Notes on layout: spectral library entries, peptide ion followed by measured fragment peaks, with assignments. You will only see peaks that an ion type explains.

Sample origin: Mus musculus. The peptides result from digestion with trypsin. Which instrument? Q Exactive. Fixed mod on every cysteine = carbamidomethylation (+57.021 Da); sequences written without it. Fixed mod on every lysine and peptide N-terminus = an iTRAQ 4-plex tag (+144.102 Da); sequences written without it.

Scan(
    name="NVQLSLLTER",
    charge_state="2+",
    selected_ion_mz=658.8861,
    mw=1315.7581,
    MZ=[145.108,158.092,175.119,259.152,358.220,486.279,599.364,718.408,831.498,959.548,1058.627],
    rel_int=[1.00,0.19,0.98,0.51,0.36,0.41,0.15,0.32,0.35,0.39,0.39],
    ann=["tag ion","y1-NH3","y1","b1","b2","b3","b4","y6","y7","y8","y9"]
)
P(correct): 0.99

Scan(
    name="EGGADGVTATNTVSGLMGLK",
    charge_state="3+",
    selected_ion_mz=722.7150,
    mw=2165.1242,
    MZ=[145.108,246.156,291.215,404.299,461.321,574.258,592.361,631.279,730.350,762.465,813.384,831.394,849.498,884.422,902.429,948.565,1003.490],
    rel_int=[0.24,0.09,1.00,0.32,0.39,0.19,0.29,0.40,0.39,0.25,0.19,0.15,0.51,0.09,0.18,0.09,0.12],
    ann=["tag ion","a1","y1","y2","y3","b5","y4","b6","b7","y6","b8-H2O","b8","y7","b9-H2O","b9","y8","b10"]
)
P(correct): 0.99